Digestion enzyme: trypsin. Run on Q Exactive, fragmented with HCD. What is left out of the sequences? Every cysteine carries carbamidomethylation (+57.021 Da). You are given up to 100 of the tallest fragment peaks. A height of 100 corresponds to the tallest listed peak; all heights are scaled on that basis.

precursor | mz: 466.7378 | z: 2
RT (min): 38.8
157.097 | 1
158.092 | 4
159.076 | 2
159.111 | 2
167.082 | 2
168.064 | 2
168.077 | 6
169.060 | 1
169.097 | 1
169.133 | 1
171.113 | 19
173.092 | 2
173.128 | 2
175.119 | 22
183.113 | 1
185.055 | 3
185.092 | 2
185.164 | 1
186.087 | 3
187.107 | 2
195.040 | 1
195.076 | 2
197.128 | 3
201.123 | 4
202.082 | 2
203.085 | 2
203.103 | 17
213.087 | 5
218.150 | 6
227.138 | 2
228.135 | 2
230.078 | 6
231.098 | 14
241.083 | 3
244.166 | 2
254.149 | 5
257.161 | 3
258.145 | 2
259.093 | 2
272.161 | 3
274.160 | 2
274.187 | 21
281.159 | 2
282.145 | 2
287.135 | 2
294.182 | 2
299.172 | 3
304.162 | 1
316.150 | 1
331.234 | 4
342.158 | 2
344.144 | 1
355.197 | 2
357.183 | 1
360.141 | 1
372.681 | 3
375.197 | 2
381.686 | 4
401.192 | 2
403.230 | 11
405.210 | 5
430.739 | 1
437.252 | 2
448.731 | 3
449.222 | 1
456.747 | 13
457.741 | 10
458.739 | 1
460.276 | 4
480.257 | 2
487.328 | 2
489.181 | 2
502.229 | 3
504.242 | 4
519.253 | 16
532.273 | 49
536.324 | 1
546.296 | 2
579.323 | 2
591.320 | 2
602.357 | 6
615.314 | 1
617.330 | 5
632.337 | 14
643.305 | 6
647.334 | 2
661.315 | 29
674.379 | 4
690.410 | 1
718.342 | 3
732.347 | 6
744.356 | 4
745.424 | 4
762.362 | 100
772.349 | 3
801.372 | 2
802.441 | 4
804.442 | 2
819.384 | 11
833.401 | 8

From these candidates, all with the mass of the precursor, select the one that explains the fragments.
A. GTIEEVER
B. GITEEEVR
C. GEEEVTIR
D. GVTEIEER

It is B, GITEEEVR.

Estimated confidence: near certain, 99%
Labelled peaks: 158.092: y(1)-NH3; 171.113: b(2); 175.119: y(1); 203.103: int(TE-CO); 213.087: int(TE-H2O); 231.098: int(TE); 241.083: int(EE-H2O); 244.166: a(3); 254.149: b(3)-H2O; 257.161: y(2)-NH3; 259.093: int(EE); 272.161: b(3); 274.187: y(2); 360.141: int(TEE); 372.681: y(6)-H2O 2+; 381.686: y(6) 2+; 403.230: y(3); 489.181: int(TEEE); 532.273: y(4); 643.305: y(5)-H2O; 661.315: y(5); 744.356: y(6)-H2O; 762.362: y(6)
Further peaks fit a co-eluting peptide: QGIINTER, charge 2, m/z 465.75; its peaks: 186.087: b(2); 299.172: b(3); 304.162: y(2); 405.210: y(3); 519.253: y(4); 632.337: y(5); 745.424: y(6); 802.441: y(7)